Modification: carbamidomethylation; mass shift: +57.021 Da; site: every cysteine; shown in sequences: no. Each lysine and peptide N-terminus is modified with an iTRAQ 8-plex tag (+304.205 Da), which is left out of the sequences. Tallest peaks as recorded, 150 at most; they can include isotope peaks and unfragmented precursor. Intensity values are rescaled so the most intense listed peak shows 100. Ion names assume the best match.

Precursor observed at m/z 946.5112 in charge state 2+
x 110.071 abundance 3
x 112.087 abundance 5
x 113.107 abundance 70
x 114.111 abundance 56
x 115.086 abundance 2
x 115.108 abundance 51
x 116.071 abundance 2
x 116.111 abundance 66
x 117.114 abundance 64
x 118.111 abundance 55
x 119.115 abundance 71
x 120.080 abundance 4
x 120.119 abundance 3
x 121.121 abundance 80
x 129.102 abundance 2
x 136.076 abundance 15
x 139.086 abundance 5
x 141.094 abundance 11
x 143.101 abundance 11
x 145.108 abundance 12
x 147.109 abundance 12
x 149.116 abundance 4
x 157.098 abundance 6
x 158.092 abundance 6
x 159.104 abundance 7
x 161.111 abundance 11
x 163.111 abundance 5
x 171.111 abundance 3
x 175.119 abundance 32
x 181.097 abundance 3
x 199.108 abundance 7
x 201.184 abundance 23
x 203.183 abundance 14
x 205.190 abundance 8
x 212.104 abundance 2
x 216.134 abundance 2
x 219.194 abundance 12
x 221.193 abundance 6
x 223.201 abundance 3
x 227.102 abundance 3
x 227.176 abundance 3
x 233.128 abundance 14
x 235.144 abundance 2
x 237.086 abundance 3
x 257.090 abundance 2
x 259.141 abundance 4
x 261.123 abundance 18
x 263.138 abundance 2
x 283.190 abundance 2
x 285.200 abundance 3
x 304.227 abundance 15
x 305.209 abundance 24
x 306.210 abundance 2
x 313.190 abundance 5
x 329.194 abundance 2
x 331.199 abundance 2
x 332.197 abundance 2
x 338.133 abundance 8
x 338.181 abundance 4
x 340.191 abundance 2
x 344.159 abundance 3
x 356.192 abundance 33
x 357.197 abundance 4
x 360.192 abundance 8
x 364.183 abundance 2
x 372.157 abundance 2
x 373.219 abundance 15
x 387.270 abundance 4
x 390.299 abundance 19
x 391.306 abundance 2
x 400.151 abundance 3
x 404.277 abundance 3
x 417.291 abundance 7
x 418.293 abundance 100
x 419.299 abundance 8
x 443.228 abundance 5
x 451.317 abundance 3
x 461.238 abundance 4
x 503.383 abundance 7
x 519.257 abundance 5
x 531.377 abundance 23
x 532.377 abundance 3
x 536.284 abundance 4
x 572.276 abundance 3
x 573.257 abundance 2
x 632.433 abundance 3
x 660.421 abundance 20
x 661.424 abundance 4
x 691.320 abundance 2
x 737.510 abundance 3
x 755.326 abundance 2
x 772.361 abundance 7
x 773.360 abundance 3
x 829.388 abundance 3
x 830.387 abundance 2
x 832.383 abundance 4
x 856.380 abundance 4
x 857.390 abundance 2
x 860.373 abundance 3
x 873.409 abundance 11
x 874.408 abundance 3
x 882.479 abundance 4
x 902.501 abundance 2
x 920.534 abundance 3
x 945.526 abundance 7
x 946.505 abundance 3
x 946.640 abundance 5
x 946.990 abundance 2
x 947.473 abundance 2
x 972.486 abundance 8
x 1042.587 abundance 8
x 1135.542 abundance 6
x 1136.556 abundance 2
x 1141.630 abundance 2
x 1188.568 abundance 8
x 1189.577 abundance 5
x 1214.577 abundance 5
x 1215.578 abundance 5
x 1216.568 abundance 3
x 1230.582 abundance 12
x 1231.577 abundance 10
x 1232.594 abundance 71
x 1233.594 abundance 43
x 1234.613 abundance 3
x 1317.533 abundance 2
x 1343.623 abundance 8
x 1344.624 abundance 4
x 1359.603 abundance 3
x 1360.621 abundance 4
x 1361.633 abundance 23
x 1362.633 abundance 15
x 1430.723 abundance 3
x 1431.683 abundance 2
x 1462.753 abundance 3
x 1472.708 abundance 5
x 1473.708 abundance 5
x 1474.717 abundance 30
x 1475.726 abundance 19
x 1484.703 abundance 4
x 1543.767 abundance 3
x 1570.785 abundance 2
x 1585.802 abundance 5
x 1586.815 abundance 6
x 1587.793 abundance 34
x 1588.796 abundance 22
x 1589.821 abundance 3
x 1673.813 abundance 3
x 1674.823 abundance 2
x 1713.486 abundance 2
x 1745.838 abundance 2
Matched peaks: none
Best match: unknown
Precursor neutral mass: 1891.008 Da

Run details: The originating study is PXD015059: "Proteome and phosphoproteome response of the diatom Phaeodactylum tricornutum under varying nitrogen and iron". Taxon: Phaeodactylum tricornutum. The sample was digested using trypsin. The instrument used was LTQ Orbitrap Velos.